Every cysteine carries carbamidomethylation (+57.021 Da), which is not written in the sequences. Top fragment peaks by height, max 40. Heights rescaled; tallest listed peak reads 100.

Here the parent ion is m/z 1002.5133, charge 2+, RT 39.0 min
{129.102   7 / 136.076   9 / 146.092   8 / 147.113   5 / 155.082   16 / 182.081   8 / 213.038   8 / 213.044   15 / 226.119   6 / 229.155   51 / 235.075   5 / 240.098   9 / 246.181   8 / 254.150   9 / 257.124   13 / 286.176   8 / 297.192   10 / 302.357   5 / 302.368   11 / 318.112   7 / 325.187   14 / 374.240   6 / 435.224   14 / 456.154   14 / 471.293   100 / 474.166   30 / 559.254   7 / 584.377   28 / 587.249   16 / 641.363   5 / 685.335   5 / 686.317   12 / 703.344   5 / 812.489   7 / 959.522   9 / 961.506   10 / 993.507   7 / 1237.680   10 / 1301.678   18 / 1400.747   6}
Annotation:
147.113: y(1)
246.181: y(2)
374.240: y(4)
471.293: y(5)
584.377: y(6)
812.489: y(8)
959.522: y(9)
1301.678: y(12)
1400.747: y(13)
257.124: b(2)
703.344: b(6)
129.102: y(1)-H2O
229.155: y(2)-NH3
1237.680: y(12)-CH4SO
240.098: b(2)-NH3
474.166: b(4)-NH3
587.249: b(5)-NH3
685.335: b(6)-H2O
686.317: b(6)-NH3
993.507: precursor-H2O(2+)
155.082: PG internal
226.119: PGA internal
235.075: SM(+15.99) internal
325.187: PGAV internal
Call: QQSM(+15.99)LVDQVM(+15.99)EVLPGAVK
Confidence: very high, 99%
PTMs: oxidation on M4 and oxidation on M10
Elemental formula: C85H146N22O29S2
Precursor error: +2.6 ppm
Matched intensity: 73%
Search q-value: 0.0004
Source protein: Protein-export membrane protein SecF (secF, Q5ZU08)
Residues: 98-115
Neutral mass: 2003.012 Da

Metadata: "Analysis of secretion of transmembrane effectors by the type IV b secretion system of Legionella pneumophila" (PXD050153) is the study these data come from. Material from Legionella pneumophila was analysed. Enzymatic digestion was performed using trypsin. Setup: Q Exactive, HCD.